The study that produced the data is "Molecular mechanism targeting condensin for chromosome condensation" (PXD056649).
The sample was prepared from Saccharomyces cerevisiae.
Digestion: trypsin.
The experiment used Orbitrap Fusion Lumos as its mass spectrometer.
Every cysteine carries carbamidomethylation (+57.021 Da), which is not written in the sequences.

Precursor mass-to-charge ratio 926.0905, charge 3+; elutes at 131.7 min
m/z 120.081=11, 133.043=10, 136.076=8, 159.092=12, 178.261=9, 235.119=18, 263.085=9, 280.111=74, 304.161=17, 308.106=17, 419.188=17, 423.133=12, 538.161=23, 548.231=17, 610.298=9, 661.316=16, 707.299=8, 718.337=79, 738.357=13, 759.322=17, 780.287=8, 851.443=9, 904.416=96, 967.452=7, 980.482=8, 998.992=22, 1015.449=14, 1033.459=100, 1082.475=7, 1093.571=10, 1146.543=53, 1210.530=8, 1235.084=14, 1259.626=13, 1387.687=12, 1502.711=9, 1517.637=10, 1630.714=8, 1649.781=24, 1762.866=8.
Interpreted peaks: 1033.459 [y8] | 904.416 [y7] | 718.337 [y6] | 280.111 [a2] | 1146.543 [y9] | 1649.781 [y13] | 538.161 [b4] | 998.992 [y16++] | 235.119 [PH internal] | 548.231 [y4] | 759.322 [b12++] | 308.106 [b2] | 419.188 [y3] | 304.161 [y2] | 661.316 [y5] | 1015.449 [y8-H2O] | 1235.084 [y20++] | 738.357 [PHIFDQ internal] | 1259.626 [y10] | 159.092 [Imm-W] | 423.133 [b3] | 1387.687 [y11] | 120.081 [Imm-F] | 133.043 [a1] | 1517.637 [b12] | 610.298 [PHIFD internal] | 1502.711 [y12] | 1762.866 [y14] | 780.287 [b6] | 1630.714 [b13]
Putative IDs:
#1 CFDDIEPHIFDQLIEWGLEDRE [near certain]
Modified residues: only the fixed ones
Molecular formula: C124H178N30O41S
Monoisotopic mass: 2775.2486 Da
Error: +0.4 ppm
Backbone bonds with an ion: 17 of 21
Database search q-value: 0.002
Organism: Saccharomyces cerevisiae